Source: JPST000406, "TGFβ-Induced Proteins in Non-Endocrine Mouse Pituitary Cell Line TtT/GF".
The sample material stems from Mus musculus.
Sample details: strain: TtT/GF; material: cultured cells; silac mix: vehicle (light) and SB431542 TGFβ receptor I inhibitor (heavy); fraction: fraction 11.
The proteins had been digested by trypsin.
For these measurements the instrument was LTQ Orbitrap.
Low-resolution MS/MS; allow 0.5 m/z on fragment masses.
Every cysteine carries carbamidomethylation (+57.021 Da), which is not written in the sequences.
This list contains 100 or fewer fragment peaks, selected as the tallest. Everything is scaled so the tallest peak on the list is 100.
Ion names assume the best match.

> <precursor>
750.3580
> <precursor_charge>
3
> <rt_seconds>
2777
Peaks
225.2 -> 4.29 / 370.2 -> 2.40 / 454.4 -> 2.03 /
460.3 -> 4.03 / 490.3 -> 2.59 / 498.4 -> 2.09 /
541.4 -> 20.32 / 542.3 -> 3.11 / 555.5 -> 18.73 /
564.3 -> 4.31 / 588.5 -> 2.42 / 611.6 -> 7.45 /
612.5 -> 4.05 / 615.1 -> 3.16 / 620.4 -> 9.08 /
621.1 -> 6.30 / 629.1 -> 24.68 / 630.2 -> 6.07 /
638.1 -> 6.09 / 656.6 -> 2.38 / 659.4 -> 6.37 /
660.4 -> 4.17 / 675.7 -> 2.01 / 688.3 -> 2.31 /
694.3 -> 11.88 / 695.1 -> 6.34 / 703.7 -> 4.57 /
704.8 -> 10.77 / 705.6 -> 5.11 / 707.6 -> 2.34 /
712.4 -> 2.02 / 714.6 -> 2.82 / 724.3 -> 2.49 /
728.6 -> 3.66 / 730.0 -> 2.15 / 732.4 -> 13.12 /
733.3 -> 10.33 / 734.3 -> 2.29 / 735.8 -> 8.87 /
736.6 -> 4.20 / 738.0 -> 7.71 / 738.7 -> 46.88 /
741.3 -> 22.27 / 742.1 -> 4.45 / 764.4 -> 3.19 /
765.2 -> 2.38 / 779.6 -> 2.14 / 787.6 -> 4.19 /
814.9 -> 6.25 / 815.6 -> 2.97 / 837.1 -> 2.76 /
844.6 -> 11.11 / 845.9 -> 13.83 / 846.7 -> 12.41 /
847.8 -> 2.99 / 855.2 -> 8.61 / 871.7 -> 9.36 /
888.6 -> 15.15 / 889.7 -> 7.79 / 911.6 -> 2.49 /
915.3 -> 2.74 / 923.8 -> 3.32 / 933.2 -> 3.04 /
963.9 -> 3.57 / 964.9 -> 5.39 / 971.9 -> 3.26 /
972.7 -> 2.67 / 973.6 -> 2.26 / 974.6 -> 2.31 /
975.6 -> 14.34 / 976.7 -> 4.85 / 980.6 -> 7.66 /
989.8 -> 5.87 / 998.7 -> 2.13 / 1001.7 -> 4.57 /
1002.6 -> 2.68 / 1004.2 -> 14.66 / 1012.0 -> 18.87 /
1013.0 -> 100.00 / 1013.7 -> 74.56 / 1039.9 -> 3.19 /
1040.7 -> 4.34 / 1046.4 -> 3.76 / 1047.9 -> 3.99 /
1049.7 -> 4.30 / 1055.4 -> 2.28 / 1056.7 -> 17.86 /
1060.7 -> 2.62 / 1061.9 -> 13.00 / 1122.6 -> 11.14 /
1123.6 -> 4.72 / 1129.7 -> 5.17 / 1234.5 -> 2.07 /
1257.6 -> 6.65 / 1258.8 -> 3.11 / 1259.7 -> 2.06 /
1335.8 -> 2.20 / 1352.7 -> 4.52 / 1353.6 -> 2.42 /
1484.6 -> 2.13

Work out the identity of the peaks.
b2: 225.2
y4: 454.4
y5: 541.4
y5 isotope: 542.3
b12-H2O++: 555.5
b13-H2O++: 629.1
b14-H2O++ or a7: 694.3
y21+++: 704.8
y14++: 735.8
y15++: 764.4
b8: 779.6
y16++: 814.9
y8: 844.6
b17-H2O++: 845.9
b17++: 855.2
y17++: 871.7
y9: 975.6
y9 isotope: 976.7
y20-H2O++: 1004.2
y20++: 1013.0
y21++: 1056.7
y10: 1122.6
y10 isotope: 1123.6

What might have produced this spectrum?
HSPGEITGPGGHFMTSDSSLTK[Label:13C(6)] (99%)

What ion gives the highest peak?
Identity of m/z 1013.0: y20++ - the last 20 residues (PGEITGPGGHFMTSDSSLTK), charge 2+.

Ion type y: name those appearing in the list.
y4, y5, y8, y9, y10, y14, y15, y16, y17, y20 and y21.